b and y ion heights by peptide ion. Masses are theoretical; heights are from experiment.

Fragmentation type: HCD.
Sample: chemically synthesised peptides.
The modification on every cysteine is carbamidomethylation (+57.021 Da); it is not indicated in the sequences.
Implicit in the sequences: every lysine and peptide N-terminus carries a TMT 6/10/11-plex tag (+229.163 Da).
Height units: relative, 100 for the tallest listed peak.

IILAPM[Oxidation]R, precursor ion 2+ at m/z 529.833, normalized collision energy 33
175.119|50% [y1]
343.254|52% [b1]
419.207|5% [y3]
456.338|28% [b2]
490.244|5% [y4]
569.422|39% [b3]
603.328|10% [y5]
640.460|100% [b4]
716.412|18% [y6]
737.512|2% [b5]
884.548|4% [b6]

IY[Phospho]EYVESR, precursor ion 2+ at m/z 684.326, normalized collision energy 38
175.119|54% [y1]
262.151|100% [y2]
343.254|28% [b1]
391.194|16% [y3]
490.262|7% [y4]
586.284|8% [b2]
653.325|15% [y5]
715.327|34% [b3]
782.368|6% [y6]
878.390|42% [b4]
977.458|25% [b5]
1025.398|14% [y7]
1106.501|22% [b6]

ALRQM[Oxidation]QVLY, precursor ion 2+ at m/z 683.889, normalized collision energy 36
182.081|46% [y1]
295.165|54% [y2]
301.207|29% [b1]
349.729|20% [b4++]
414.291|24% [b2]
423.247|29% [b5++]
487.276|90% [b6++]
536.810|100% [b7++]
593.352|63% [b8++]
698.451|7% [b4]
1066.571|5% [y8]
1072.614|12% [b7]

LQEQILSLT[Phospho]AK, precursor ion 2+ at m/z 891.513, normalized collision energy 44
343.254|70% [b1]
376.276|51% [y1]
447.313|48% [y2]
471.313|50% [b2]
600.355|57% [b3]
728.414|100% [b4]
841.498|44% [b5]
954.582|23% [b6]
1041.614|10% [b7]